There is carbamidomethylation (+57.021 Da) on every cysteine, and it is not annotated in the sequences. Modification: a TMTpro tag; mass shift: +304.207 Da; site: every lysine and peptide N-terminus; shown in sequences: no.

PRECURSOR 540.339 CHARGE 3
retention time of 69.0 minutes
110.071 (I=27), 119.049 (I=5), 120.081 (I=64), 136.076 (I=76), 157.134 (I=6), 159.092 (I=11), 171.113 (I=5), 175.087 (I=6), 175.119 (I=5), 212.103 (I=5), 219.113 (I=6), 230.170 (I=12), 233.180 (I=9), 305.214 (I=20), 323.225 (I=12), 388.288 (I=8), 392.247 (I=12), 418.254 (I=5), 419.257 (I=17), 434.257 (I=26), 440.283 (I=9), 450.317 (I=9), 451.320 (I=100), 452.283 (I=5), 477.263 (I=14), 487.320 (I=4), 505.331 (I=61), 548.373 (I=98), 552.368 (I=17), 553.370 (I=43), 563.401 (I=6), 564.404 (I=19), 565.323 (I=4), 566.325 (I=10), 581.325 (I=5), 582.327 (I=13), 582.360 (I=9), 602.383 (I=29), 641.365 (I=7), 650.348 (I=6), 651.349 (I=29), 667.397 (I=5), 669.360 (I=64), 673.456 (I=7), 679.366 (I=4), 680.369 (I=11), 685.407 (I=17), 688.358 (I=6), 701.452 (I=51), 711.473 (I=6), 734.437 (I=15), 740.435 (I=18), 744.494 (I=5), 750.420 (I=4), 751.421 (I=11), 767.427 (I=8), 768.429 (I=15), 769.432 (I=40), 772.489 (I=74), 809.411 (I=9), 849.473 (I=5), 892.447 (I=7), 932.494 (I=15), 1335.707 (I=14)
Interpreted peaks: y1 at 451.320, y2 at 548.373, y4 at 734.437, b1 at 392.247, b2 at 505.331, b3 at 602.383, b4 at 701.452, b5 at 772.489, b2-H2O at 487.320, a4 at 673.456, a5 at 744.494, intact tag at 305.214
Rank 1: SLPVAIGEPK
Est. probability: 0.99
PTMs: only the fixed ones
Chemical formula: C62[13C]14H129N13[15N]4O20
Monoisotopic mass: 1617.9951 Da
Share of listed intensity explained: 38%
Bond coverage: 8 of 9
Residues the ladder does not order: G7-E8

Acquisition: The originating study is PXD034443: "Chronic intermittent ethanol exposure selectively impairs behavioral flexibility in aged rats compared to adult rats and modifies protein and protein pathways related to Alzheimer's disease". The sample was sourced from Rattus norvegicus. Experimental condition: material: hippocampus; time: aged (70 weeks old at start); tmt mix: ethanol gavage and water gavage rats; fraction: 10. The protease used was trypsin. MS used: Q Exactive HF.